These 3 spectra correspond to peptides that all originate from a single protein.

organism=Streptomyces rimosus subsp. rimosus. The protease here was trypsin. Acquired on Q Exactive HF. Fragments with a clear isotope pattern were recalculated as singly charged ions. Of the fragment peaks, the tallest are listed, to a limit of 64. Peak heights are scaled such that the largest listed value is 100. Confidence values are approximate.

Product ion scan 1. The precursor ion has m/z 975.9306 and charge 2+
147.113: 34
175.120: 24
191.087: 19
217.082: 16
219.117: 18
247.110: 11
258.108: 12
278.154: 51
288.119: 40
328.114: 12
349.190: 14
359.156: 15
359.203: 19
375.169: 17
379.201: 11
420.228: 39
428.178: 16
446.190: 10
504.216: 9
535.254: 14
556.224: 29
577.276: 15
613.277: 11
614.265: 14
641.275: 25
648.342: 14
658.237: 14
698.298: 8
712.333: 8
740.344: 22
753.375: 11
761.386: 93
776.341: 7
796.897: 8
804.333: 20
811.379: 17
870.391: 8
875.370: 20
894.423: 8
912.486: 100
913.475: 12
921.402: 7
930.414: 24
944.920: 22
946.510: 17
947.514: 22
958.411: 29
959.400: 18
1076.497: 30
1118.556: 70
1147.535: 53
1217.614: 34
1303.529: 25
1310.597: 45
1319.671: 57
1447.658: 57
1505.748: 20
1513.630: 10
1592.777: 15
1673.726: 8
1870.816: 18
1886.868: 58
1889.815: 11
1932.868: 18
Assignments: 147.113 y1, 278.154 y2, 349.190 y3, 420.228 y4, 535.254 y5, 648.342 y6, 1076.497 y10, 1147.535 y11, 1310.597 y12, 1447.658 y13, 247.110 b2, 375.169 b3, 504.216 b4, 641.275 b5, 804.333 b6, 875.370 b7, 1303.529 b11, 1673.726 b15, 577.276 b5-CH4SO, 811.379 b7-CH4SO, 958.411 b8-H2O, 959.400 b8-NH3, 1513.630 b13-H2O, 219.117 a2, 613.277 a5, 776.341 a6, 258.108 int DAA, 328.114 int PDD, 556.224 int PDDID
First choice: M[Oxidation]VQEHYATPDDIDAAMK
Match confidence: confident

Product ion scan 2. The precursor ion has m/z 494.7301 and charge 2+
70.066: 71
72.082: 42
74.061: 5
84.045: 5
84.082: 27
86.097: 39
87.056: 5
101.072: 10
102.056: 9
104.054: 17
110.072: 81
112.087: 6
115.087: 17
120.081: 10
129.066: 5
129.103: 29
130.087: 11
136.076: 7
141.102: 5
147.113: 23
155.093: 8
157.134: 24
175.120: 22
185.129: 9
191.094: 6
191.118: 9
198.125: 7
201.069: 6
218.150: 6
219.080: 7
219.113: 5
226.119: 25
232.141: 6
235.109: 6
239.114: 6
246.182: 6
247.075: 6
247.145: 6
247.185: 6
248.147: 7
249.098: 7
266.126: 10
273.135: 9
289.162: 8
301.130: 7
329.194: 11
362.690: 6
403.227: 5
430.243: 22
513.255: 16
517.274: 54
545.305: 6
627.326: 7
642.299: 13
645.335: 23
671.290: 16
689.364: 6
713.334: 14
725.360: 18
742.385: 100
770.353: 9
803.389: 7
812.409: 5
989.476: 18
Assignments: 175.120 y1, 232.141 y2, 329.194 y3, 430.243 y4, 517.274 y5, 645.335 y6, 742.385 y7, 247.075 b2, 627.326 y6-H2O, 725.360 y7-NH3, 362.690 y7-H2O^2, 219.080 a2, 70.066 imm. P, 74.061 imm. T, 84.045 imm. Q-NH3, 101.072 imm. Q, 104.054 imm. M, 112.087 imm. R-NH3
First choice: MDPQSTPGR
Match confidence: confident

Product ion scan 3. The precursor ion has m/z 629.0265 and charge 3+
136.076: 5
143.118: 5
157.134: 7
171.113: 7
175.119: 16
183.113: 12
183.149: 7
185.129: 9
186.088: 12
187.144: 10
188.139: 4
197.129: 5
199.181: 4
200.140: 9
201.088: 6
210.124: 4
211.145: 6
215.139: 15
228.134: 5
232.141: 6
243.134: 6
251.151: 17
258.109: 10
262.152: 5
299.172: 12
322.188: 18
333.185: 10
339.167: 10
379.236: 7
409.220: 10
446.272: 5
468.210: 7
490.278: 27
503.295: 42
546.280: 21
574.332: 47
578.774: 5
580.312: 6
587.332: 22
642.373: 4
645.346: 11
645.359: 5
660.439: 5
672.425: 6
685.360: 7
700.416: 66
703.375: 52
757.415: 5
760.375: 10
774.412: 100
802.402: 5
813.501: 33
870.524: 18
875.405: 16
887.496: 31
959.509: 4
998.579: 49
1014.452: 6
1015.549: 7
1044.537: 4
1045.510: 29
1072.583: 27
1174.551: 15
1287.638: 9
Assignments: 175.119 y1, 232.141 y2, 333.185 y3, 446.272 y4, 503.295 y5, 574.332 y6, 703.375 y7, 774.412 y8, 887.496 y9, 1015.549 y10, 1072.583 y11, 251.151 b2, 322.188 b3, 210.124 b4^2, 490.278 b5, 587.332 b6, 700.416 b7, 813.501 b8, 870.524 b9, 998.579 b10, 685.360 y7-H2O, 672.425 a7, 143.118 int LG-CO, 157.134 int LA-CO, 171.113 int LG, 183.149 int PI-CO, 185.129 int LA, 186.088 int GQ, 187.144 int LT-CO, 197.129 int LT-H2O, 201.088 int AE, 211.145 int PI, 215.139 int LT, 258.109 int EAG, 299.172 int LGQ, 379.236 int PAPI
First choice: LHAPAPILGQLAEAGLTGR
Match confidence: confident

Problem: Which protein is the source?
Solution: 3-hydroxybutyryl-CoA dehydrogenase (mmgB1, A0ABY3YV66).

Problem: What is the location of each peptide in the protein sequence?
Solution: MDPQSTPGR (1-9), LHAPAPILGQLAEAGLTGR (284-302), MVQEHYATPDDIDAAMK (538-554).

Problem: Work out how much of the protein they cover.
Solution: Coverage by residue: 45 of 620 (7%).